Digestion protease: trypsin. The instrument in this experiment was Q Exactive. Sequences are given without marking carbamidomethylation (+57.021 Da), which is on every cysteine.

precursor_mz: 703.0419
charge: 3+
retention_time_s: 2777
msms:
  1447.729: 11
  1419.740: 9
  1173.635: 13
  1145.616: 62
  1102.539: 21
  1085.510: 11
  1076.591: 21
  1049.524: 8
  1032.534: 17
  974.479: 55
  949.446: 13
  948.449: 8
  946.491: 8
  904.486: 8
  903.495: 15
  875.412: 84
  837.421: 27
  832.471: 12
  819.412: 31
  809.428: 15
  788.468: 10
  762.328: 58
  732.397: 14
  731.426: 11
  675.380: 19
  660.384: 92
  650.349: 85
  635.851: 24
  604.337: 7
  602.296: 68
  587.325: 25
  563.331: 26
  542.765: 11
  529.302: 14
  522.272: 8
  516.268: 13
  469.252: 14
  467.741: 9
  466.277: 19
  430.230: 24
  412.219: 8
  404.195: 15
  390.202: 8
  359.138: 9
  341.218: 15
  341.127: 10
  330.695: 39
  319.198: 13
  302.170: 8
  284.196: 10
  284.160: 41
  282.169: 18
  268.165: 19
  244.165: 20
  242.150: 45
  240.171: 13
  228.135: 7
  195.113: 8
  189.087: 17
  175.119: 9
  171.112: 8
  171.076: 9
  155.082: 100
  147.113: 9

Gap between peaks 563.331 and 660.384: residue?
Between the peaks lies a gap of 97.053, matching proline (P), for which the residue mass is 97.053.

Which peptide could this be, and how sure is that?
SRPGAPPSSPPPFTAPPPPPR
Certainty: near certain
Other contenders: nothing close

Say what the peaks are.
175.119,y1
466.277,y4
563.331,y5
282.169,y5(2+)
660.384,y6
330.695,y6(2+)
731.426,y7
832.471,y8
1076.591,y10
1173.635,y11
587.325,y11(2+)
635.851,y12(2+)
469.252,b5
837.421,b9
467.741,b10(2+)
516.268,b11(2+)
1447.729,b15
819.412,b9-H2O
809.428,a9
1419.740,a15
Probable co-eluting peptide: STLQVLCPTCPK (2+, m/z 702.35): y1 147.113, b2 189.087, y2 244.165, b3 302.170, y3 404.195, b4 430.230, b5 529.302, y5 602.296, y6 762.328, y7 875.412, y8 974.479, y9 1102.539